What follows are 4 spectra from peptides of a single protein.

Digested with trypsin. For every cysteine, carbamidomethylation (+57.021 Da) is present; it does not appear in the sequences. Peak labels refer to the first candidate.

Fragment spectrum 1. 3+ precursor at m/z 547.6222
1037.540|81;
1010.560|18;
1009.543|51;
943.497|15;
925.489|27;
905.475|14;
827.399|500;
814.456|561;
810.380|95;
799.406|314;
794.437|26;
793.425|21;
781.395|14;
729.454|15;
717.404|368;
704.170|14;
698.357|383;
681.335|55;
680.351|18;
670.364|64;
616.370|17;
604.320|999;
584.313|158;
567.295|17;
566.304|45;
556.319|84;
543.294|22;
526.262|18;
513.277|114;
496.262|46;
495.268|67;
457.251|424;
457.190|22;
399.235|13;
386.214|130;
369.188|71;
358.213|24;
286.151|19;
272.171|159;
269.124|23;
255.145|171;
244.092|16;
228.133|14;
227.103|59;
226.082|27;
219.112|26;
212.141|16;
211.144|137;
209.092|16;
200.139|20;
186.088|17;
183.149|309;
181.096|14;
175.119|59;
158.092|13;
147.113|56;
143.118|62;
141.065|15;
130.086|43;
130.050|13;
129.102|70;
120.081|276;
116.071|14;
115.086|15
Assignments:
175.119  y1 +R
272.171  y2 +P
386.214  y3 +N
457.251  y4 +A
604.320  y5 +F
717.404  y6 +L
814.456  y7 +P
943.497  y8 +E
286.151  b2 +ER
399.235  b3 +L
513.277  b4 +N
584.313  b5 +A
698.357  b6 +N
827.399  b7 +E
1037.540  b9 +PL
158.092  y1-NH3
255.145  y2-NH3
369.188  y3-NH3
925.489  y8-H2O
269.124  b2-NH3
495.268  b4-H2O
566.304  b5-H2O
680.351  b6-H2O
681.335  b6-NH3
810.380  b7-NH3
556.319  a5
670.364  a6
799.406  a7
1009.543  a9
183.149  PL-CO internal
186.088  NA internal
200.139  LN-CO internal
209.092  EP-H2O internal
211.144  PL internal
219.112  FA internal
226.082  NE-H2O internal
227.103  EP internal
228.133  LN internal
244.092  NE internal
358.213  PLF internal
543.294  PLFAN internal
120.081  immonium F
Candidate peptides: {"ERLNANEPLFANPR": "99%"}

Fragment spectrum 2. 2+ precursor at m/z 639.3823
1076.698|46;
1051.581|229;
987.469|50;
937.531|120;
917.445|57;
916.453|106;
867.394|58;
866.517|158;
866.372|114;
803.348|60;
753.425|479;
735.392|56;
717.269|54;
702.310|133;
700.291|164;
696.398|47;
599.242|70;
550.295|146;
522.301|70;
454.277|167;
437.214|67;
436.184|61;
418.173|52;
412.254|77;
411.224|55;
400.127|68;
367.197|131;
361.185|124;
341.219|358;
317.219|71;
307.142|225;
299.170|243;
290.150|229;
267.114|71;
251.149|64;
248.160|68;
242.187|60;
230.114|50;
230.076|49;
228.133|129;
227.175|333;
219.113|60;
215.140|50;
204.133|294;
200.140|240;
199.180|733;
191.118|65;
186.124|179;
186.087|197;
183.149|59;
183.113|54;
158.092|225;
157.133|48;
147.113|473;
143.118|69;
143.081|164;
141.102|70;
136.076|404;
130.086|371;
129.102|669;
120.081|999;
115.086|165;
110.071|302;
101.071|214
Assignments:
147.113  y1 +K
204.133  y2 +G
317.219  y3 +I
454.277  y4 +H
696.398  y6 +IE
753.425  y7 +G
866.517  y8 +L
1051.581  y10 +NA
227.175  b2 +LI
341.219  b3 +N
412.254  b4 +A
129.102  y1-H2O
130.086  y1-NH3
186.124  y2-H2O
199.180  a2
299.170  INA internal
437.214  GIEH internal
110.071  immonium H
Candidate peptides: {"LINALGIEHIGK": "99%"}

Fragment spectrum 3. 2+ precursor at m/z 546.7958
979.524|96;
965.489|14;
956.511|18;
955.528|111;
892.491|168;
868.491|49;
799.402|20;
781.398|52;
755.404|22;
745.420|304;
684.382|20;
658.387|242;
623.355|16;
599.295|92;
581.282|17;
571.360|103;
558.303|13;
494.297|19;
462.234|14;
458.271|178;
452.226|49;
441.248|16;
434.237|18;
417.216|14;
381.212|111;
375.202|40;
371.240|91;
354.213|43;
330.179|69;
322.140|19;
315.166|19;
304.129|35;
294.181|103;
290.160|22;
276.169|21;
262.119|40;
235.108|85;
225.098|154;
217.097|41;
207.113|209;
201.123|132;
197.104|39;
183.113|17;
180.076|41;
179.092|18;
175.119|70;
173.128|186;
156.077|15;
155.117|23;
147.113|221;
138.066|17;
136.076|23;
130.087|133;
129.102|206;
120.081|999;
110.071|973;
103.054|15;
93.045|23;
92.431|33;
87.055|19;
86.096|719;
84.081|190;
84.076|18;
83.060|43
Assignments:
147.113  y1 +K
294.181  y2 +F
381.212  y3 +S
494.297  y4 +L
755.404  y6 +NF
868.491  y7 +L
955.528  y8 +S
225.098  b2 +HS
452.226  b4 +LN
599.295  b5 +F
799.402  b7 +LS
129.102  y1-H2O
130.087  y1-NH3
276.169  y2-H2O
623.355  y5-H2O
581.282  b5-H2O
781.398  b7-H2O
197.104  a2
173.128  SL-CO internal
183.113  SL-H2O internal
201.123  SL internal
207.113  SF-CO internal
217.097  SF-H2O internal
235.108  SF internal
262.119  NF internal
315.166  SLN internal
375.202  LNF internal
462.234  SLNF internal
84.081  immonium K-NH3
86.096  immonium L/I
87.055  immonium N
110.071  immonium H
120.081  immonium F
Candidate peptides: {"HSLNFLSFK": "99%"}

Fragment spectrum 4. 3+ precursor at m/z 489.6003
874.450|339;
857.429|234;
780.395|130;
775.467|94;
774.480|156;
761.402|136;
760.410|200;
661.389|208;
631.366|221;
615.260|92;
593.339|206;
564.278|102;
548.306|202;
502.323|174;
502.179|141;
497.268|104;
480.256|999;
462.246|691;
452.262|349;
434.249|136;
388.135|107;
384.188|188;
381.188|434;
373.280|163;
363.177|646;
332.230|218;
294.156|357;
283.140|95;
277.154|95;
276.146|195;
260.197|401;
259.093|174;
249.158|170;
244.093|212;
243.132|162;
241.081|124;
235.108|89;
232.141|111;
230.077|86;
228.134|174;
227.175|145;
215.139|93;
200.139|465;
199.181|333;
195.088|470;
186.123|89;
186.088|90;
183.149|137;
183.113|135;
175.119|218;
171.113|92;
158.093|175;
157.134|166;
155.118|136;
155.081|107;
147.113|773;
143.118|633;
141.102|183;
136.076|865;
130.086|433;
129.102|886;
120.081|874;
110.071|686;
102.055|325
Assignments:
147.113  y1 +K
260.197  y2 +L
373.280  y3 +L
502.323  y4 +E
631.366  y5 +E
760.410  y6 +E
874.450  y7 +N
195.088  b2 +HG
294.156  b3 +V
381.188  b4 +S
480.256  b5 +V
593.339  b6 +L
129.102  y1-H2O
130.086  y1-NH3
857.429  y7-NH3
276.146  b3-H2O
363.177  b4-H2O
462.246  b5-H2O
452.262  a5
199.181  LL-CO internal
200.139  LN-CO internal
215.139  EL-CO internal
227.175  LL internal
228.134  LN internal
241.081  EE-H2O internal
243.132  EL internal
244.093  NE internal
259.093  EE internal
388.135  EEE internal
502.179  NEEE internal
102.055  immonium E
110.071  immonium H
Candidate peptides: {"HGVSVLNEEELLK": "99%"}

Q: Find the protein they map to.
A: DNA ligase (ligA, O25336, Helicobacter pylori).

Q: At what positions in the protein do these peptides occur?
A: ERLNANEPLFANPR (181-194), HSLNFLSFK (224-232), LINALGIEHIGK (500-511), HGVSVLNEEELLK (638-650).

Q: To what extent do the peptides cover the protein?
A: In residues: 48 of 656, or 7%.